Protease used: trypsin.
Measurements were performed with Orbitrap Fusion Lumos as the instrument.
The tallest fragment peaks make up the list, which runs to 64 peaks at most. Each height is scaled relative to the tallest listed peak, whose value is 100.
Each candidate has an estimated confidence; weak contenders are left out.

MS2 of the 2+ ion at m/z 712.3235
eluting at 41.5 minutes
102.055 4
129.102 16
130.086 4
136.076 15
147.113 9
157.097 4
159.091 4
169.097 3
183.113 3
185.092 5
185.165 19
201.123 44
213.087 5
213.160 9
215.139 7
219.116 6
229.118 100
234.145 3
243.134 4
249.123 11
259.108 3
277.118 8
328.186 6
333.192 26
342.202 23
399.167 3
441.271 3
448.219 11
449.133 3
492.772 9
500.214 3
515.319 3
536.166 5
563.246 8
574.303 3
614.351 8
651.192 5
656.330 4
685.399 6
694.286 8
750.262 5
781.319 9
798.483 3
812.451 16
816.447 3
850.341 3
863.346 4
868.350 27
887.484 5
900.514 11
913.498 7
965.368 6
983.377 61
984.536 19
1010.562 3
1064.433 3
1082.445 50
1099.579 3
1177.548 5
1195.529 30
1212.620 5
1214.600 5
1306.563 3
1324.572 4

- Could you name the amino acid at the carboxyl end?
  Lysine, written K.

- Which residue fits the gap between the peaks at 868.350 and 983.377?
  The interval measures 115.027 and matches aspartate (D), residue mass 115.027.

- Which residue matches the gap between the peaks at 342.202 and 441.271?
  The step is 99.069; valine (V) has residue mass 99.068 and matches it.

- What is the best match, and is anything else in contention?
  VEIVDSSMDDWK [0.99]

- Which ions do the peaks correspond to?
  229.118: b2 | 983.377: y8 | 1082.445: y9 | 201.123: a2 | 1195.529: y10 | 868.350: y7 | 333.192: y2 | 342.202: b3 | 185.165: internal-IV-28 | 129.102: y1-18 | 448.219: y3 | 147.113: y1 | 781.319: y6 | 213.160: internal-IV | 694.286: y5 | 563.246: y4 | 215.139: internal-EI-28 | 965.368: y8-18 | 328.186: internal-IVD | 1324.572: y11 | 130.086: y1-17 | 102.055: E immonium | 159.091: W immonium | 243.134: internal-EI | 1064.433: y9-18 | 449.133: internal-SMDD | 441.271: b4 | 1306.563: y11-18 | 850.341: y7-18

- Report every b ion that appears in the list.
  b2, b3 and b4.

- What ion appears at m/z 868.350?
  What appears at m/z 868.350 is y7, namely the last 7 residues (SSMDDWK), charge 1+.

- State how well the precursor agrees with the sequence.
  Using the theoretical m/z of 712.3241, one obtains an error of -0.9 ppm.